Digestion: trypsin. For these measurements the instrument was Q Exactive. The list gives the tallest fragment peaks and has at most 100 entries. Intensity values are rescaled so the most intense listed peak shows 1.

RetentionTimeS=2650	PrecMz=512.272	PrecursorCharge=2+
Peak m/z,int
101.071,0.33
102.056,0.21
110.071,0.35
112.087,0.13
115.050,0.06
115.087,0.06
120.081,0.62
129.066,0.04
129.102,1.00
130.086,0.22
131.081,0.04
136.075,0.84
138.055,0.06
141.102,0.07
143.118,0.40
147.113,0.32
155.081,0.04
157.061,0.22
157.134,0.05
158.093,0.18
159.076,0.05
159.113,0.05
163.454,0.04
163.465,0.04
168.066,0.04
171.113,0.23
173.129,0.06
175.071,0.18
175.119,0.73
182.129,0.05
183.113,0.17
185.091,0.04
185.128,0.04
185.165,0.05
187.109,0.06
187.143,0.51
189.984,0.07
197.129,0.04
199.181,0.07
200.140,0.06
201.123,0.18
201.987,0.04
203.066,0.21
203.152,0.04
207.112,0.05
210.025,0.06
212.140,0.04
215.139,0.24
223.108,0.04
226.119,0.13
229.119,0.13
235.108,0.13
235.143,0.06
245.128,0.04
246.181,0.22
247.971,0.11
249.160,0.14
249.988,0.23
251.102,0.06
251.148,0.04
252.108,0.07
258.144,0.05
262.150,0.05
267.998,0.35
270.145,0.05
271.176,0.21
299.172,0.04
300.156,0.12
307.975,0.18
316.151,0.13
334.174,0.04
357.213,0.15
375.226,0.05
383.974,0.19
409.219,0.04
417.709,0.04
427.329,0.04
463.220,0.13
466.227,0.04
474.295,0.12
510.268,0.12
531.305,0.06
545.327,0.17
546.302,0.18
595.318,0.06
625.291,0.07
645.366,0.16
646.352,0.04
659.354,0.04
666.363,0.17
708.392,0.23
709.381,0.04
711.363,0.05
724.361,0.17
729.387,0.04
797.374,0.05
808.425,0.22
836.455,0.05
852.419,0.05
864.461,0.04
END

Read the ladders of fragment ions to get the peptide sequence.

Precursor: m/z 512.272; charge: 2+; neutral mass: 1022.529 Da.

From the C-terminus, the y series, with water plus one proton (19.018) as its origin:
y1 147.113: +128.095 = K
y2 246.181: +99.068 = V
y3 375.226: +129.045 = E
y4 474.295: +99.069 = V
y5 545.327: +71.032 = A
y6 708.392: +163.065 = Y
End of the y ladder to MH+: 315.14 = a gap, not read here

b series, read from the N-terminus, beginning at a proton (1.007):
b2 203.066: +202.059 = a gap that fits A + M, or C + V, or D + S (order open)
b3 316.151: +113.085 = L/I

Result: [202.059]LYAVEVK, incomplete where a mass is shown. Mass does not tell L from I, so L stands for either.

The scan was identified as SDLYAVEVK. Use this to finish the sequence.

202.059 Da is SD, whose residues add up to 202.059.
Peptide mass: 1022.528 Da (calculated).

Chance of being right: 0.99
Peak assignments:
102.06	imm E
129.10	y1-H2O
130.09	y1-NH3
136.08	imm Y
147.11	y1
175.07	a2
203.07	b2
246.18	y2
300.16	int(AVE)
316.15	b3
334.17	int(YAV)
357.21	y3-H2O
375.23	y3
463.22	int(DLYA)
474.30	y4
545.33	y5
708.39	y6